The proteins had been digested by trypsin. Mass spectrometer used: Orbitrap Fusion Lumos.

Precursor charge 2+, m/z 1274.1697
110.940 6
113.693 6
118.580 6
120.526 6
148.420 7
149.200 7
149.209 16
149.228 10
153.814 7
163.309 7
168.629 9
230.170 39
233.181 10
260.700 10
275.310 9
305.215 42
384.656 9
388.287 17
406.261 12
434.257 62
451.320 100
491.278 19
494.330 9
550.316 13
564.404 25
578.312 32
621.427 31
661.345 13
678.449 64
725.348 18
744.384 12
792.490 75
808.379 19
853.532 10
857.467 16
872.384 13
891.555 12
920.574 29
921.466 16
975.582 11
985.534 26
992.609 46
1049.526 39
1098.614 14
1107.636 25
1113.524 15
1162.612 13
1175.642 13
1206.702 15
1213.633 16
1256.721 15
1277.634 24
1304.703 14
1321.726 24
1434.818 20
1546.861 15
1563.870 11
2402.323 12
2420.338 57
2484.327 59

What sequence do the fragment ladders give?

Precursor (2+) at m/z 1274.1697: neutral mass 2546.325 Da.

y series, reading in from the C-terminus, initial value water plus a proton (19.018):
y1 451.320: +432.302 = K(+304.21)
y2 564.404: +113.084 = L/I
y3 621.427: +57.023 = G
y4 678.449: +57.022 = G
y5 792.490: +114.041 = N
y6 891.555: +99.065 = V
y7 992.609: +101.054 = T
y8 1107.636: +115.027 = D
y9 1206.702: +99.066 = V
y10 1321.726: +115.024 = D
y11 1434.818: +113.092 = L/I
Mass difference, last y ion to MH+: 1112.51 = a gap, left open

b series, N-terminal end first, starting from the mass of a proton (1.007):
b1 434.257: +433.250 = E with the terminal +304.21
b2 491.278: +57.021 = G
b3 578.312: +87.034 = S
b4 725.348: +147.036 = M(+15.99)
b5 872.384: +147.036 = M(+15.99)
b7 1113.524: +241.140 = possibly L/I + Q

Putting the steps together: [TMTpro]-EGSM[Oxidation]M[Oxidation]<gap 241.140>LDVDTVNGGLK[TMTpro]. This is not a full sequence. Read L as L or I.

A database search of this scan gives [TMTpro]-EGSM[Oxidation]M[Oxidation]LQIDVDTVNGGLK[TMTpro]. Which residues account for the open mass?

241.140 = LQ (calculated 241.143)
The whole peptide comes to 2546.322 Da, against 2546.325 measured.

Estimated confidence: 99%
Ion assignments:
- y1 +K[TMTpro], 451.320
- y2 +L, 564.404
- y3 +G, 621.427
- y4 +G, 678.449
- y5 +N, 792.490
- y6 +V, 891.555
- y7 +T, 992.609
- y8 +D, 1107.636
- y9 +V, 1206.702
- y10 +D, 1321.726
- y11 +I, 1434.818
- b1 +[TMTpro]-E, 434.257
- b2 +G, 491.278
- b3 +S, 578.312
- b4 +M[Oxidation], 725.348
- b5 +M[Oxidation], 872.384
- b7 +LQ, 1113.524
- y7-NH3, 975.582
- y10-NH3, 1304.703
- b4-CH4SO, 661.345
- b5-CH4SO, 808.379
- b6-CH4SO, 921.466
- b7-CH4SO, 1049.526
- b8-CH4SO, 1162.612
- b9-CH4SO, 1277.634
- a1, 406.261
- a3, 550.316
- whole tag, 305.215